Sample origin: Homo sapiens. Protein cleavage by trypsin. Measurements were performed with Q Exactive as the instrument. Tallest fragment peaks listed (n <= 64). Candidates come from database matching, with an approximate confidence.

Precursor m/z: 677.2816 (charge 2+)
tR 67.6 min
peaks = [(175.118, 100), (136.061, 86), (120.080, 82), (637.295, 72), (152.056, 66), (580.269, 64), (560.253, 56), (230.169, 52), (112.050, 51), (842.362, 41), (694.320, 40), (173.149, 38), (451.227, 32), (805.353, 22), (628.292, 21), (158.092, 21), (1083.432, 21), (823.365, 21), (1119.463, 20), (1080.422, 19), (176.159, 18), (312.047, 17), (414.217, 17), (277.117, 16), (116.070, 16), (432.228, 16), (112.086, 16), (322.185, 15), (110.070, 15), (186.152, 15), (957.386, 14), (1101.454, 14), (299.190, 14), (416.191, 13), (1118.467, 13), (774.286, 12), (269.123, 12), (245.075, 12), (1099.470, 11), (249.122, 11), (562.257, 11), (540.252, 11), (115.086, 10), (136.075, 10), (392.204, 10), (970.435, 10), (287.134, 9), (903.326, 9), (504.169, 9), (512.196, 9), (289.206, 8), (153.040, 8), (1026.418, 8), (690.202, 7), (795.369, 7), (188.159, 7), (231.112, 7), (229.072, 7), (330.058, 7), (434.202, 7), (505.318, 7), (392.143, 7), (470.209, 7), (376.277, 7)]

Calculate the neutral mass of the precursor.
The neutral mass is 1352.549 Da, from (m/z − 1.00728) × 2.

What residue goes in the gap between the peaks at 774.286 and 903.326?
The step is 129.040; glutamate (E) has residue mass 129.043 and matches it.

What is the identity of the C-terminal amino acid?
The residue is arginine (R).

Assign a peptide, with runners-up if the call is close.
(tmt)-S(ph)DFDEFER
Confidence in the match: confident, 99%

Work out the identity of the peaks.
175.118 is y1, 120.080 is imm. F, 580.269 is y4, 230.169 is cleaved tag, 842.362 is y6, 451.227 is y3, 805.353 is b5-H3PO4, 628.292 is precursor-H3PO4++, 158.092 is y1-NH3, 414.217 is b2-H3PO4, 112.086 is imm. R-NH3, 957.386 is y7, 774.286 is b4, 562.257 is y4-H2O, 287.134 is y2-NH3, 903.326 is b5, 512.196 is b2, 434.202 is y3-NH3, 392.143 is FDE internal

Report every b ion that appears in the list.
b2, b4 and b5.

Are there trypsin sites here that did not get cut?
No missed sites.

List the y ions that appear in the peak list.
y1, y3, y4, y6 and y7.